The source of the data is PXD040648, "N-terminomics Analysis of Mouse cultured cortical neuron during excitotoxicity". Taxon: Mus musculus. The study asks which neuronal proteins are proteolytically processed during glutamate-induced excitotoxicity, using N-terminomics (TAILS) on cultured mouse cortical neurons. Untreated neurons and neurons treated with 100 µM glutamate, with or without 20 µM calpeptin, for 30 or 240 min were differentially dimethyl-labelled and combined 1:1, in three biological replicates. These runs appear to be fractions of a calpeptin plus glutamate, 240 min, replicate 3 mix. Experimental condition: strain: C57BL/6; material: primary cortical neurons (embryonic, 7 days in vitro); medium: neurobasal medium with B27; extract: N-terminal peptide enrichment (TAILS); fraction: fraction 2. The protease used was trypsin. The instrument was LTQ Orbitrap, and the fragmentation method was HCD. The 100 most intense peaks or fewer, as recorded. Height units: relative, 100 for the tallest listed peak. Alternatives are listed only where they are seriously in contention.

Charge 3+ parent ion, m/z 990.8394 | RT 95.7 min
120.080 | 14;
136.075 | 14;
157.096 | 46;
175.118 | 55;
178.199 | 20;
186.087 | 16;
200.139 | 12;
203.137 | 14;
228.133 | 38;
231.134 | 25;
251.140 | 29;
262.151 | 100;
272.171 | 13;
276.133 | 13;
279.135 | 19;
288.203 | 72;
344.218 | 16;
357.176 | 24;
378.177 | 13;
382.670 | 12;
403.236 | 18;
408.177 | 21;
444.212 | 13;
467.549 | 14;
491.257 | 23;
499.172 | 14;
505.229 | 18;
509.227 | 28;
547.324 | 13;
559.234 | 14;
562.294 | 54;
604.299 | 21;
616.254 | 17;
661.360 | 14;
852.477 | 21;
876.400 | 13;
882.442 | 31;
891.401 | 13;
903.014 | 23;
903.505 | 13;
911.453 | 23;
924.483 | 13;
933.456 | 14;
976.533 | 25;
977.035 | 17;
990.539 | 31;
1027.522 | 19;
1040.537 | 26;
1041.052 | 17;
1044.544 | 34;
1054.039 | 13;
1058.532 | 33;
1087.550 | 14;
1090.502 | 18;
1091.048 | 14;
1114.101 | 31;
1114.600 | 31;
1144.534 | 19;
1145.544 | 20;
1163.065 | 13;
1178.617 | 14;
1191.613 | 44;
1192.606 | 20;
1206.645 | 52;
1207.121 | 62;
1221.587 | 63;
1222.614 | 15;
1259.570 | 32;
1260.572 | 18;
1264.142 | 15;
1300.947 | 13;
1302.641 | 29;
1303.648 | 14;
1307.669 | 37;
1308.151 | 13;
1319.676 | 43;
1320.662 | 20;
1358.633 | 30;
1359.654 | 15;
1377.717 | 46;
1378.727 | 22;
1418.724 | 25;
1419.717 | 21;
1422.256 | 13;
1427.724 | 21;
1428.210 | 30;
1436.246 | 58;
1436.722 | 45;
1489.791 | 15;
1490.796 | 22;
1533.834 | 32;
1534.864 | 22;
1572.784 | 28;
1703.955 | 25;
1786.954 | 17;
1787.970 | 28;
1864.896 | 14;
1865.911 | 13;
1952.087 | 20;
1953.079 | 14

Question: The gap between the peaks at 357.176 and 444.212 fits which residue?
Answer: Taking the difference yields 87.036, in agreement with serine (S), residue mass 87.032.

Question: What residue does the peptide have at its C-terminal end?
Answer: R, arginine.

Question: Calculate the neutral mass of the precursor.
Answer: That works out to 2969.496 Da: (m/z − 1.00728) × 3.

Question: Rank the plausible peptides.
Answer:
1. (+28.03)-AGAESDGQFQFTGIK(+28.03)K(+28.03)YFNSYTLTGR: 0.90

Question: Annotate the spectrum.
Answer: 120.080 is imm. F; 136.075 is imm. Y; 157.096 is b2; 175.118 is y1; 186.087 is internal-GQ; 200.139 is a3; 228.133 is b3; 276.133 is internal-QF; 357.176 is b4; 444.212 is b5; 547.324 is y5; 559.234 is b6; 616.254 is b7; 852.477 is y14++; 891.401 is b9; 903.014 is y15++; 911.453 is y8; 976.533 is y16++; 977.035 is y16++ iso1; 1040.537 is y9-H2O; 1058.532 is y9; 1087.550 is b19++; 1114.101 is y18++; 1114.600 is y18++ iso1; 1206.645 is y20++; 1221.587 is y10; 1264.142 is y21++; 1307.669 is y22++; 1319.676 is b23++; 1377.717 is y11; 1378.727 is y11 iso1; 1427.724 is y25-NH3++; 1436.246 is y25++; 1533.834 is y12; 1703.955 is y14; 1786.954 is y15-H2O; 1787.970 is y15-NH3; 1952.087 is y16; 1953.079 is y16 iso1